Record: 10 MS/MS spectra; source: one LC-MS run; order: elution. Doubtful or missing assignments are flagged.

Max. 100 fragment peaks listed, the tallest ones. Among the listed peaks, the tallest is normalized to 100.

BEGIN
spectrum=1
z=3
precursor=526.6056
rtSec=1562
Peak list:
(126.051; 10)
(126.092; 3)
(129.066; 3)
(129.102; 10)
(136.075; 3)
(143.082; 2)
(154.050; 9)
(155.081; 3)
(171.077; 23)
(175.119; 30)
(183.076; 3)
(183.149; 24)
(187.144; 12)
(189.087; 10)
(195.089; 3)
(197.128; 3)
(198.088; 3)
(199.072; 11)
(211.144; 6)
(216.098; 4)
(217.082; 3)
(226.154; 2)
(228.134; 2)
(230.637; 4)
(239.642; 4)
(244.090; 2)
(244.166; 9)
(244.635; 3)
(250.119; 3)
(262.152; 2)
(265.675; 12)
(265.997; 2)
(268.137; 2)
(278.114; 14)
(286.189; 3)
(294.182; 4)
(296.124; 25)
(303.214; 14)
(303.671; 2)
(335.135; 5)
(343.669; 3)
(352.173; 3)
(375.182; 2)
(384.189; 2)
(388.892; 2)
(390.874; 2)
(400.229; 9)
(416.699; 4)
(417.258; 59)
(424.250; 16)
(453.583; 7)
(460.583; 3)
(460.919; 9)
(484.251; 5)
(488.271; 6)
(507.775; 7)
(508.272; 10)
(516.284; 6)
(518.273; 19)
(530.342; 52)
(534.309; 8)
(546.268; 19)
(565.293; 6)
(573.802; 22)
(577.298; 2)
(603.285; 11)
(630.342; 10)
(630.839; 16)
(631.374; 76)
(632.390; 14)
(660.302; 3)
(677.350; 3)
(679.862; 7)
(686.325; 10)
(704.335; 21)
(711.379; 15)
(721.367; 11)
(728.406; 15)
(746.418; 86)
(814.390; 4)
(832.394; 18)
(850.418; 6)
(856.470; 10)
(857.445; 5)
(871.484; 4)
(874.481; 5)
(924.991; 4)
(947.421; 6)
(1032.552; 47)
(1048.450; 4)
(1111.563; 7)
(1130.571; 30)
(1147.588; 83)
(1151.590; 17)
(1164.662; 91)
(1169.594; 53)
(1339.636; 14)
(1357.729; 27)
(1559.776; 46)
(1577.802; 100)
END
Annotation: 1577.802 (precursor), 417.258 (y3), 530.342 (y4), 175.119 (y1), 296.124 (b3-H2O), 704.335 (b7-H2O), 546.268 (b5-H2O), 832.394 (b8-H2O), 1151.590 (y10), 711.379 (y6-NH3), 728.406 (y6), 303.214 (y2), 265.675 (y4^2), 603.285 (b6-H2O), 199.072 (b2-H2O), 189.087 (a2), 856.470 (y7), 400.229 (y3-NH3), 507.775 (y9^2), 947.421 (b9), 416.699 (b8-H2O^2), 217.082 (b2), 286.189 (y2-NH3)
Proposed peptides: {"ESPLHGTQN(-nh3)TINKR": "moderate"}

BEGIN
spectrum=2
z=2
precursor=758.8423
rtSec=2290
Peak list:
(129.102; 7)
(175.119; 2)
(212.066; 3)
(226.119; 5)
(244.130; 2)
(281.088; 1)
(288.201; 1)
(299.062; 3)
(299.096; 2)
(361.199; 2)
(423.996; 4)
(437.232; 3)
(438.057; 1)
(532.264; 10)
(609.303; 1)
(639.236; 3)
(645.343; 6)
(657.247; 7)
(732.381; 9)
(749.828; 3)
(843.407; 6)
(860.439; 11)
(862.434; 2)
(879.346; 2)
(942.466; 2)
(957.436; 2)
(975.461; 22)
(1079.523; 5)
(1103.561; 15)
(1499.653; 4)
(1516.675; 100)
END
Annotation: 1516.675 (precursor), 975.461 (y8), 1103.561 (y9), 860.439 (y7), 532.264 (y4), 732.381 (y6), 657.247 (b6), 645.343 (y5), 843.407 (y7-NH3), 749.828 (precursor-H2O^2), 212.066 (b2), 639.236 (b6-H2O), 175.119 (y1), 361.199 (y2), 244.130 (int(DK)), 299.096 (b3), 281.088 (b3-H2O)
Proposed peptides: {"N(-nh3)NSDKDQSLGNWR": "very weak", "NN(-nh3)SDKDQSLGNWR": "very weak"}
Localization is not certain.

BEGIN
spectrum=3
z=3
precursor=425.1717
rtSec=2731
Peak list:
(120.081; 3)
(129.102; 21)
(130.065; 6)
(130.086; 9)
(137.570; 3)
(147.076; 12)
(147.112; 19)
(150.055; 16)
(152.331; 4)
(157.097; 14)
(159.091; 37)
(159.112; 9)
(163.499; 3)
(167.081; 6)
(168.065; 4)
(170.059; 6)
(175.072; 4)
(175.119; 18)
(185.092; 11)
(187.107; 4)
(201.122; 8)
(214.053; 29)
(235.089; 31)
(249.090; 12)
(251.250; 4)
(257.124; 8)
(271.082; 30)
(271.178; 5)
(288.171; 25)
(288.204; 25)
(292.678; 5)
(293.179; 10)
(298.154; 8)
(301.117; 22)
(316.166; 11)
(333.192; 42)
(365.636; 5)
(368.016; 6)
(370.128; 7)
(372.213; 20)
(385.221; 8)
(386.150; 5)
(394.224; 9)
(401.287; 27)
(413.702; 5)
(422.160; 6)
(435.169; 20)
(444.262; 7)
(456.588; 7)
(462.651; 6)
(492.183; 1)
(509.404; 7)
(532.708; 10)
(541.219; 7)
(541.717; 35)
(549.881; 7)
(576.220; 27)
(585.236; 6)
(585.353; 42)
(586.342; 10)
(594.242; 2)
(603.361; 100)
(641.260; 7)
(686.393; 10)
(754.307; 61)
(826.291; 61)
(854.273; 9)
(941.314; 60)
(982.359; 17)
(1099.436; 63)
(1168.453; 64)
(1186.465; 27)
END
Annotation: 1168.453 (y10-H2O), 1099.436 (y9), 826.291 (b8), 941.314 (b9), 333.192 (y2), 159.091 (imm(W)), 1186.465 (y10), 129.102 (y1-H2O), 147.112 (y1), 982.359 (y8-H2O), 147.076 (a2), 316.166 (y2-NH3), 130.086 (y1-NH3), 541.219 (y9-H2O^2), 386.150 (y6^2), 175.072 (b2)
Proposed peptides: {"SSVNDIGDDWK with a calcium ion in place of two protons (+37.947 Da); the site is not settled": "strong"}
From protein: Avidin (AVD, P02701)

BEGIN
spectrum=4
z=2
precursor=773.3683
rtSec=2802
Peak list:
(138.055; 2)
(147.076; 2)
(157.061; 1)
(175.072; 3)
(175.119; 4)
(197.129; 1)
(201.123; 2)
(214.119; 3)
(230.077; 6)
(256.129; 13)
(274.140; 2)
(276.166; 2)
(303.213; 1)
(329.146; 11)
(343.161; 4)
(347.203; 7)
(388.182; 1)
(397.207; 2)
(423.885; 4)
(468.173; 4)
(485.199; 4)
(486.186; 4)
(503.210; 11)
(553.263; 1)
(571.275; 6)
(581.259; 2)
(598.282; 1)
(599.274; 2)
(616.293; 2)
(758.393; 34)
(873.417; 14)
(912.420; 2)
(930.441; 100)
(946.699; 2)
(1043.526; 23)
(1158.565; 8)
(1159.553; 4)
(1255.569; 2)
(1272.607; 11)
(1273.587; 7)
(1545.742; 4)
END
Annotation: 930.441 (y8), 758.393 (y6), 1043.526 (y9), 873.417 (y7), 256.129 (b3-H2O), 503.210 (b5), 329.146 (int(VND)), 347.203 (y3), 230.077 (int(ND)), 343.161 (int(NDI)), 485.199 (b5-H2O), 175.119 (y1), 486.186 (b5-NH3), 175.072 (b2), 214.119 (int(VN)), 276.166 (y2), 1255.569 (y11-NH3), 616.293 (b6), 147.076 (a2), 274.140 (b3), 157.061 (b2-H2O), 598.282 (b6-H2O), 388.182 (b4)
Proposed peptides: {"SSVNDIGDD(-h2o)WKATR": "moderate"}

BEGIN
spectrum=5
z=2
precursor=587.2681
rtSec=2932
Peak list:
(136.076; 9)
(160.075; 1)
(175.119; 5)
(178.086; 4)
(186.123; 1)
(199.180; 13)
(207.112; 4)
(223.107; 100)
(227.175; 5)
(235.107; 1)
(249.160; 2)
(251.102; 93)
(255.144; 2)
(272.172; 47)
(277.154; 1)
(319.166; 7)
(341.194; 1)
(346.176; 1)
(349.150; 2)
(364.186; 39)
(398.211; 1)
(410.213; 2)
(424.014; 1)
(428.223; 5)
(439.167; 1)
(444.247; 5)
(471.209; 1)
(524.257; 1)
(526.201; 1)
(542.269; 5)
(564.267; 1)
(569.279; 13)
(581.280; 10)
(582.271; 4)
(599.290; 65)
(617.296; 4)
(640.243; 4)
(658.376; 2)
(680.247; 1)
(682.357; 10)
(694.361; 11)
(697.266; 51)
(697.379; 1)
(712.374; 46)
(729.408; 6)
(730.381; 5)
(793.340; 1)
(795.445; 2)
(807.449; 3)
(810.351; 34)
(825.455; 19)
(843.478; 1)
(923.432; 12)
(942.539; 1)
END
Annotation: 223.107 (a2), 251.102 (b2), 599.290 (y6-H3PO4), 697.266 (y6), 272.172 (y2), 712.374 (y7-H3PO4), 364.186 (b3), 810.351 (y7), 825.455 (y8-H3PO4), 199.180 (int(LL-CO)), 923.432 (y8), 136.076 (imm(Y)), 227.175 (int(LL)), 542.269 (y5-H3PO4), 175.119 (y1), 428.223 (y4-H3PO4), 640.243 (y5), 249.160 (int(YL-CO)), 255.144 (y2-NH3), 526.201 (y4), 277.154 (int(YL)), 439.167 (y3), 346.176 (b3-H2O), 341.194 (y3-H3PO4)
Proposed peptides: {"SYLLGNSS(ph)PR": "very strong"}
Formula: C47H77N14O19P | Precursor mass error: -0.9 ppm

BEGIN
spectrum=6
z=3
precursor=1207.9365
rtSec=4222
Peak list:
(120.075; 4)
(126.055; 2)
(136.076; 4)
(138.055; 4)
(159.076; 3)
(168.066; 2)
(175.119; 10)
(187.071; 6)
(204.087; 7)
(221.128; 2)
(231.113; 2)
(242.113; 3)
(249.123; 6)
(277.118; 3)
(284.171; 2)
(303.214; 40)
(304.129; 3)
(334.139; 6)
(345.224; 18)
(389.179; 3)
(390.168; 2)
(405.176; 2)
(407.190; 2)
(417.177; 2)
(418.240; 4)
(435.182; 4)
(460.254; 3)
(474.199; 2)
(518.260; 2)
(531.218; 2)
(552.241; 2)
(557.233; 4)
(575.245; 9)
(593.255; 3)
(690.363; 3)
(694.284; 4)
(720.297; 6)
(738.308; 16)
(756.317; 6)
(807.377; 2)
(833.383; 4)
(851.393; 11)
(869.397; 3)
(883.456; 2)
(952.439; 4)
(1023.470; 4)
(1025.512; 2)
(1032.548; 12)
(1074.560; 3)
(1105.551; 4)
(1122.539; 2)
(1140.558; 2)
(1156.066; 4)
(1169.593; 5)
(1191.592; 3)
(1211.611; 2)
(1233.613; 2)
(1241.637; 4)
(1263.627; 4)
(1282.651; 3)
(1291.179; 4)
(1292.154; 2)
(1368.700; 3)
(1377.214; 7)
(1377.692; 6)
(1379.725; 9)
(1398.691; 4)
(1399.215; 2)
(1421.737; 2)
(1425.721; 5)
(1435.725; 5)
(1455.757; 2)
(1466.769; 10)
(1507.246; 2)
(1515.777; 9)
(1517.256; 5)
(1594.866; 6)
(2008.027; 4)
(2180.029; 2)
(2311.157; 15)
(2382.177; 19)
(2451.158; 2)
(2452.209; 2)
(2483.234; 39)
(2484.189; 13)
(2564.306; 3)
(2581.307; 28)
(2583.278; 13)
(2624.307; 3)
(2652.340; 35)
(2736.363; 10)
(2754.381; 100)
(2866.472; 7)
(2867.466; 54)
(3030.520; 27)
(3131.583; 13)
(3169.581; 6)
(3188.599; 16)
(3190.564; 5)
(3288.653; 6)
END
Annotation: 2652.340 (y24), 2581.307 (y23), 738.308 (b7-H2O), 851.393 (b8-H2O), 175.119 (y1), 2736.363 (y25-NH3), 575.245 (b6-H2O), 1377.214 (y25^2), 2866.472 (y26), 334.139 (b3), 3288.653 (y30), 3169.581 (y29-H2O), 187.071 (b2), 756.317 (b7), 435.182 (b4), 1241.637 (y22^2), 2008.027 (y17), 1291.179 (y23^2), 136.076 (imm(Y)), 1023.470 (b10-H2O), 952.439 (b9-H2O), 1282.651 (y23-NH3^2), 869.397 (b8), 460.254 (y3), 2564.306 (y23-NH3), 1074.560 (y9), 593.255 (b6), 1368.700 (y25-NH3^2), 159.076 (a2), 1122.539 (b11-H2O), 417.177 (b4-H2O), 1140.558 (b11), 1421.737 (y12), 474.199 (b5-H2O), 883.456 (y15^2), 407.190 (a4), 1211.611 (y10)
Proposed peptides: {"GEFTGTYITAVTATSNEIKESPLHGTQNTINK(carb)R": "very weak"}

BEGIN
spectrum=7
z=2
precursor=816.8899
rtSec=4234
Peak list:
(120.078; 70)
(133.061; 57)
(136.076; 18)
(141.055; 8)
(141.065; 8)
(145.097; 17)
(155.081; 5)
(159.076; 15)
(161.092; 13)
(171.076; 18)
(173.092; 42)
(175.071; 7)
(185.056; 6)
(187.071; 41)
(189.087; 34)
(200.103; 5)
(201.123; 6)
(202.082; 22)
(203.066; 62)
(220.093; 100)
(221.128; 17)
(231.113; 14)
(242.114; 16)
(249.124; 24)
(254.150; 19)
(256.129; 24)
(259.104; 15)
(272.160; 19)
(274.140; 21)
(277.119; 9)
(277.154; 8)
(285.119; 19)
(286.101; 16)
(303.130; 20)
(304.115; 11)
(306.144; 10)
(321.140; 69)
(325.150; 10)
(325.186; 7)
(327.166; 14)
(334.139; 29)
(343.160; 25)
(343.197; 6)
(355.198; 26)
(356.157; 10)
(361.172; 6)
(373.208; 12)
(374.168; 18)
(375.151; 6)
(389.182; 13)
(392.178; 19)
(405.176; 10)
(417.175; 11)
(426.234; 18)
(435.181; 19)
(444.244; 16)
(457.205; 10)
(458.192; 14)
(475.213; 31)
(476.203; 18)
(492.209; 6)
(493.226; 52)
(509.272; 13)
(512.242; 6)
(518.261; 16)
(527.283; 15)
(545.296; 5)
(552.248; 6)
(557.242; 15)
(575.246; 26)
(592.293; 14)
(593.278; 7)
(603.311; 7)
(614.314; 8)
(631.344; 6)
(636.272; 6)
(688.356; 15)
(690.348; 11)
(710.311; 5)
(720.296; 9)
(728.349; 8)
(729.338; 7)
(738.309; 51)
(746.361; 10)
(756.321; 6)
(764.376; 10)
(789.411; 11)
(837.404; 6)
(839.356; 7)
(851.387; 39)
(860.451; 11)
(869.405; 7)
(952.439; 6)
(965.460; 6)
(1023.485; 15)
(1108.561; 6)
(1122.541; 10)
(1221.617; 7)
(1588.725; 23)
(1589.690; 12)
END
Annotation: 220.093 (y2), 321.140 (y3), 203.066 (y2-NH3), 133.061 (y1), 493.226 (y5), 738.309 (b7-H2O), 173.092 (int(TA)), 187.071 (b2), 851.387 (b8-H2O), 189.087 (int(TS)), 475.213 (y5-H2O), 334.139 (b3), 575.246 (b6-H2O), 256.129 (int(TAT-H2O)), 249.124 (int(FT)), 202.082 (y2-H2O), 274.140 (int(TAT)), 303.130 (y3-H2O), 392.178 (y4), 272.160 (int(TAV)), 254.150 (int(TAV-H2O)), 374.168 (y4-H2O), 476.203 (y5-NH3), 136.076 (imm(Y)), 171.076 (int(TS-H2O)), 221.128 (int(FT-CO)), 145.097 (int(TA-CO)), 159.076 (a2), 1023.485 (b10-H2O), 592.293 (y6), 231.113 (int(FT-H2O)), 161.092 (int(TS-CO)), 373.208 (int(TAVT)), 304.115 (y3-NH3), 417.175 (b4-H2O), 1122.541 (b11-H2O), 746.361 (y8-H2O), 764.376 (y8), 306.144 (a3), 277.119 (int(EF)), 277.154 (int(YI)), 869.405 (b8), 756.321 (b7), 952.439 (b9-H2O), 201.123 (int(VT)), 343.197 (int(AVTA)), 375.151 (y4-NH3), 361.172 (int(TATS)), 492.209 (b5), 155.081 (int(TA-H2O))
Proposed peptides: {"GEFTGTYITAVTATSN": "very strong"}
Formula: C71H109N17O27 | Precursor mass error: -1.6 ppm | From protein: Avidin (AVD, P02701)

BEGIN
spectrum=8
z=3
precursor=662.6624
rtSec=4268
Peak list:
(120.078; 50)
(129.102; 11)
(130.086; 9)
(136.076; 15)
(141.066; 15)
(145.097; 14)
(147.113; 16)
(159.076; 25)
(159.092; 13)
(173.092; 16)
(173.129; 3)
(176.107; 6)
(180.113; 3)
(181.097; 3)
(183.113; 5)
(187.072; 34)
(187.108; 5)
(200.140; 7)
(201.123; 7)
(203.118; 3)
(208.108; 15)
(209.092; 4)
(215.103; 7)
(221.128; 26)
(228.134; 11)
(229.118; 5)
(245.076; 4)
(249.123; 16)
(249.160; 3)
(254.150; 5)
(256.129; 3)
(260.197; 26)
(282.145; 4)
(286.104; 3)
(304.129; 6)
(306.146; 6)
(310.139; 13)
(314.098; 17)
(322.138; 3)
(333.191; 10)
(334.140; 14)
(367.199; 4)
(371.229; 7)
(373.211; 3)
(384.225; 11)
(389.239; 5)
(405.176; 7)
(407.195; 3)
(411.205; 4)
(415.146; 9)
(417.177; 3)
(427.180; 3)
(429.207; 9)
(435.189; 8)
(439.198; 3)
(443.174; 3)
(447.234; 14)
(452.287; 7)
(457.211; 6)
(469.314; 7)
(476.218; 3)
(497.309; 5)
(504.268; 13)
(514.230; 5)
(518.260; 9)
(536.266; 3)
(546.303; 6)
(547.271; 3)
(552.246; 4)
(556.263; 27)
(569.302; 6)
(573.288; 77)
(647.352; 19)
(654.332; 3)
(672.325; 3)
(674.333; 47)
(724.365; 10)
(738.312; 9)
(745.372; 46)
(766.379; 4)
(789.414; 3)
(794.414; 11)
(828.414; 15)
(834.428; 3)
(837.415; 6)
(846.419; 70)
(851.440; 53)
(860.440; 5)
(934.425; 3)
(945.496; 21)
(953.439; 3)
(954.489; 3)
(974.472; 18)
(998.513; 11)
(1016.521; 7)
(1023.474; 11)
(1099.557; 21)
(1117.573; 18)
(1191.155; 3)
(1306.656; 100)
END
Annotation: 573.288 (y5), 846.419 (y8), 674.333 (y6), 745.372 (y7), 187.072 (b2), 556.263 (y5-NH3), 221.128 (int(FT-CO)), 260.197 (y2), 159.076 (a2), 1099.557 (y11-H2O), 945.496 (y9), 1117.573 (y11), 314.098 (int(SN(-nh3)E)), 147.113 (y1), 249.123 (int(FT)), 173.092 (int(TA)), 136.076 (imm(Y)), 828.414 (y8-H2O), 145.097 (int(TA-CO)), 334.140 (b3), 1023.474 (b10-H2O), 129.102 (y1-H2O), 998.513 (y10-H2O), 738.312 (b7-H2O), 130.086 (y1-NH3), 415.146 (int(TSN(-nh3)E)), 435.189 (b4), 201.123 (int(VT)), 371.229 (y3-H2O), 1016.521 (y10), 306.146 (a3), 304.129 (int(GTY-H2O)), 183.113 (int(VT-H2O)), 389.239 (y3), 173.129 (int(VT-CO)), 427.180 (int(SN(-nh3)EI)), 322.138 (int(GTY)), 417.177 (b4-H2O), 286.104 (int(TSN(-nh3))), 407.195 (a4)
Proposed peptides: {"GEFTGTYITAVTATSN(-nh3)EIK": "moderate"}

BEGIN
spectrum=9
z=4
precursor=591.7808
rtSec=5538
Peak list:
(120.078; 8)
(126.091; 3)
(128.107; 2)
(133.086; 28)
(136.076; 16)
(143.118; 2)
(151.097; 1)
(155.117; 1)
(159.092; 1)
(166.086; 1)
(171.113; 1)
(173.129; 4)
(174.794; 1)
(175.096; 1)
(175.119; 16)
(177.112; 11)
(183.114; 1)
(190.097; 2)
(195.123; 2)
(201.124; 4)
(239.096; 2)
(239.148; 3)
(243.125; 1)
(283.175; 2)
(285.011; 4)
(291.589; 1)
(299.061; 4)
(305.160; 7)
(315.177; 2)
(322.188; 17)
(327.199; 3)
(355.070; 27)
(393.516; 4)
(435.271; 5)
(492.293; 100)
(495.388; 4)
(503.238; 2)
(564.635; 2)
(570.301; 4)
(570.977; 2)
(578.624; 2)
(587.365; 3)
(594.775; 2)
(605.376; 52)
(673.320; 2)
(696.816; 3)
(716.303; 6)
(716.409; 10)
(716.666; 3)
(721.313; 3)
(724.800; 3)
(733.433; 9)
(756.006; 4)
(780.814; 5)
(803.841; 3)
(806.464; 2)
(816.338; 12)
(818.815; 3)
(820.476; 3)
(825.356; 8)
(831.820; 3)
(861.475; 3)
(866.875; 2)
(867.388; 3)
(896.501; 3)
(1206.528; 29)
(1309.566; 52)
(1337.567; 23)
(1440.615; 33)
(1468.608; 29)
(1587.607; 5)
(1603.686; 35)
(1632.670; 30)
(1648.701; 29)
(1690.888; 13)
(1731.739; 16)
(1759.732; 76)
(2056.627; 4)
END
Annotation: 492.293 (y4), 1759.732 (b14), 605.376 (y5), 1440.615 (a12), 1468.608 (b12), 1206.528 (b10), 1337.567 (b11), 322.188 (y2), 136.076 (imm(Y)), 175.119 (y1), 1731.739 (a14), 816.338 (b13^2), 716.409 (y6-NH3), 733.433 (y6), 120.078 (imm(F)), 305.160 (y2-NH3), 435.271 (y3), 173.129 (a2), 201.124 (b2), 896.501 (y7), 594.775 (b10-H2O^2), 143.118 (int(IG-CO)), 171.113 (int(IG)), 183.114 (b2-H2O)
Proposed peptides: {"VTEQES(ph)KPVQMMYQIGLFR": "moderate"}

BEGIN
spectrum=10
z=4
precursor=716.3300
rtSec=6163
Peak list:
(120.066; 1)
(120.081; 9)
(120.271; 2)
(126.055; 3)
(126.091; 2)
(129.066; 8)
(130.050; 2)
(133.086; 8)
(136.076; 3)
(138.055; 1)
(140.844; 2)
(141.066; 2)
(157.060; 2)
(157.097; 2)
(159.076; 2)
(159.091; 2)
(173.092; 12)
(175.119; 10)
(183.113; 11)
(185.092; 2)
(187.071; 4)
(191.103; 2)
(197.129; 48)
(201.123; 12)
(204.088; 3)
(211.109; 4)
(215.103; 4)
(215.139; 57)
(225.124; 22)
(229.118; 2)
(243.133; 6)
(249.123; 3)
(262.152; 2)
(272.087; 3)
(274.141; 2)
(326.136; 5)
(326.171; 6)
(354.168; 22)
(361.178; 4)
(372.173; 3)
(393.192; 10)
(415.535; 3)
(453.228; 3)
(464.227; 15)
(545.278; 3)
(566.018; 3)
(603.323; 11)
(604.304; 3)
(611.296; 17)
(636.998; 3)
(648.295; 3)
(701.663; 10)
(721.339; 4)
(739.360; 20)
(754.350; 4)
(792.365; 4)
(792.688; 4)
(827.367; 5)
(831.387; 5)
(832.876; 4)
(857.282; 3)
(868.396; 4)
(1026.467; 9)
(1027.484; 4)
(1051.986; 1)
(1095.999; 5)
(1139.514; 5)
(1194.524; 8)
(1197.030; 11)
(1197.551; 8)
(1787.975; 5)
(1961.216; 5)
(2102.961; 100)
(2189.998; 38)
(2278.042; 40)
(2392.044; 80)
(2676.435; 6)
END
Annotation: 2102.961 (y19), 2392.044 (y22), 215.139 (a2), 2189.998 (y20), 354.168 (b3-H2O), 225.124 (b2-H2O), 739.360 (y6), 611.296 (y5), 464.227 (y4), 173.092 (int(TA)), 201.123 (int(EV-CO)), 175.119 (y1), 393.192 (y3), 120.081 (imm(F)), 1026.467 (y9), 129.066 (int(AG)), 243.133 (b2), 361.178 (y6-H2O^2), 868.396 (y7), 215.103 (int(VD)), 211.109 (int(EV-H2O)), 721.339 (y6-H2O), 648.295 (y12-H2O^2), 372.173 (b3), 453.228 (b4-H2O), 157.097 (int(SP-CO)), 141.066 (int(GT-H2O)), 229.118 (int(EV)), 185.092 (int(SP)), 159.076 (int(GT)), 1051.986 (y19^2)
Proposed peptides: {"EIEVDSSPSVLEILDTAGTEQFASMR and a calcium ion in place of two protons (+37.947 Da), position not fixed by the fragments": "weak"}

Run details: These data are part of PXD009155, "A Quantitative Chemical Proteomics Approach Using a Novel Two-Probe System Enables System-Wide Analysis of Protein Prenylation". The study covers Homo sapiens and Mus musculus. The study develops two clickable isoprenoid analogues (YnF and YnGG) to enrich and quantify prenylated proteins in living cells by chemical proteomics. Designs include probe labelling with click chemistry and pull-down, inhibitor treatments such as the farnesyl transferase inhibitor Tipifarnib at several doses, and a Rep-1 knockout disease model for Choroideremia. Protein digestion was performed with trypsin. MS used: Q Exactive.